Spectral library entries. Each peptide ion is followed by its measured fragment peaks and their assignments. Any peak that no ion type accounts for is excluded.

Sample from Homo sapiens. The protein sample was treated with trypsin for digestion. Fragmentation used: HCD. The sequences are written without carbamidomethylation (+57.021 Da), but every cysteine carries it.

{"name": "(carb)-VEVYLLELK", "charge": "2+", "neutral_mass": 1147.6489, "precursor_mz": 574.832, "mz": [129.102,130.086,136.076,143.082,147.113,199.181,201.124,215.139,227.175,229.118,235.145,242.187,243.134,249.160,260.197,263.140,272.124,277.155,343.197,356.218,371.193,371.229,374.172,376.223,389.240,392.181,469.303,489.309,502.323,505.266,519.282,534.255,615.408,647.344,778.471,877.539,988.578,1006.583], "intensity": [20.0,10.0,35.6,100.0,31.0,8.8,42.9,10.0,13.6,43.7,11.7,5.6,27.6,22.7,53.3,20.8,75.1,43.7,10.9,30.1,33.7,33.2,7.9,20.7,35.6,22.9,5.9,7.5,52.5,19.8,33.9,17.1,46.8,6.7,76.5,41.8,7.3,29.4], "annotation": ["y1-18","y1-17","immonium Y","b1","y1","int. LL-28","int. EV-28","int. LE-28","int. LL","int. EV","int. VY-28","y2-18","int. LE","int. YL-28","y2","int. VY","b2","int. YL","a3","int. LLE","b3","y3-18","int. EVY-18","int. VYL","y3","int. EVY","int. LLEL","int. VYLL","y4","int. EVYL","int. YLLE","b4","y5","b5","y6","y7","y8-18","y8"]}
Confidence: 0.99

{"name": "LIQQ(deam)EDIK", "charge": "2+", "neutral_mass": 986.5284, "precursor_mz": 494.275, "mz": [129.104,130.088,147.115,199.183,227.178,242.152,242.190,245.080,258.111,260.199,355.238,372.684,374.124,375.230,486.261,502.185,504.272,633.318,743.368,744.354,761.377,874.460], "intensity": [18.2,6.3,18.1,100.0,17.9,2.1,3.0,8.1,3.6,32.4,3.3,1.9,2.7,8.4,2.4,12.7,12.6,23.3,26.4,50.9,73.5,20.2], "annotation": ["y1-18","y1-17","y1","a2","b2","int. IQ","y2-18","int. ED","int. QQ(deam)","y2","b3","y6-17(2+)","int. Q(deam)ED","y3","y4-18","int. QQ(deam)ED","y4","y5","y6-18","y6-17","y6","y7"]}
Confidence: 0.99

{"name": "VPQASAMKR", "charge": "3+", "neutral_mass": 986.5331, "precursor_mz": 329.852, "mz": [131.082,158.093,159.077,169.134,172.109,175.120,197.129,198.125,200.104,226.120,253.151,260.144,286.188,296.667,296.830,297.158,303.215,332.186,384.189,387.210,387.704,396.216,417.230,434.257,444.742,455.227,505.294,574.312,575.306,592.326,645.352,646.343,663.364,773.410,774.399,791.423], "intensity": [4.3,3.0,3.6,7.8,4.0,62.6,3.7,14.7,4.9,55.2,3.6,4.1,6.8,8.0,9.8,20.4,34.7,7.8,5.7,23.8,34.4,2.7,4.1,37.2,14.0,6.2,22.6,3.3,3.7,53.8,4.4,5.1,100.0,3.4,13.7,28.2], "annotation": ["int. AS-28","y1-17","int. AS","a2","int. QA-28","y1","b2","int. PQ-28","int. QA","int. PQ","y4(2+)","int. MK","y2-17","y5(2+)","y8(3+)","int. PQA","y2","y6(2+)","int. PQAS","y7-18(2+)","y7-17(2+)","y7(2+)","y3-17","y3","y8(2+)","int. PQASA","y4","y5-18","y5-17","y5","y6-18","y6-17","y6","y7-18","y7-17","y7"]}
Confidence: 0.99

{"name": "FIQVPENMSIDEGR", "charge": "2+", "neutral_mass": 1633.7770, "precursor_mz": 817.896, "mz": [101.071,102.055,120.081,175.118,200.139,227.102,228.134,232.139,233.164,242.149,244.092,261.159,325.186,341.144,341.218,361.182,371.208,389.217,460.290,476.209,488.286,574.254,623.788,676.324,678.813,828.418,921.404,1050.443,1130.474,1147.502,1246.572,1357.596,1374.628], "intensity": [25.5,1.7,16.5,7.2,18.7,1.5,15.7,6.9,27.7,7.1,4.2,25.3,1.3,1.9,2.1,10.4,1.3,81.8,3.2,4.2,7.8,10.1,1.6,7.0,1.5,1.4,4.5,1.3,1.8,100.0,9.8,1.4,1.6], "annotation": ["immonium Q","immonium E","immonium F","y1","int. QV-28","int. PE","int. QV","y2","a2","int. IQ","int. EN","b2","int. QVP","int. PEN","int. IQV","y3","b3-18","b3","a4","y4","b4","y10(2+)","y11(2+)","y6","y12-18(2+)","b7","y8","y9","y10-17","y10","y11","y12-17","y12"]}
Confidence: 0.99